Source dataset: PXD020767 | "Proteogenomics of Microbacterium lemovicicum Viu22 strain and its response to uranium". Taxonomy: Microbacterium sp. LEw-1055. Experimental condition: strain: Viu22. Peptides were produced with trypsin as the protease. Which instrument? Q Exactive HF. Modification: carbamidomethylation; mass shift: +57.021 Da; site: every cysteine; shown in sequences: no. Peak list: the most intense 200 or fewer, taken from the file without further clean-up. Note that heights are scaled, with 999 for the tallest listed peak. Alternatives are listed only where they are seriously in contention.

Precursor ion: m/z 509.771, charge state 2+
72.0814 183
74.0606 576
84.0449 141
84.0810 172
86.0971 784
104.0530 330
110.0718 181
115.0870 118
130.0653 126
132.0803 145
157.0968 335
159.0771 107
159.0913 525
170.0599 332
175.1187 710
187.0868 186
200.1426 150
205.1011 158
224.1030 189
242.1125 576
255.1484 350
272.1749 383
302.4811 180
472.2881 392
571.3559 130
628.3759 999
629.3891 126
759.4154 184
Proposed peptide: ASTMGVSPLR
Confidence in the match: very high, 99%
Molecular formula: C42H75N13O14S
Theoretical neutral mass: 1017.5277 Da
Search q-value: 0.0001
Interpreted peaks: 628.38 y6 | 86.10 immonium L/I | 175.12 y1 | 74.06 immonium T | 242.11 b3-H2O | 472.29 y4 | 157.10 int. GV | 104.05 immonium M | 759.42 y7 | 72.08 immonium V | 571.36 y5 | 159.08 b2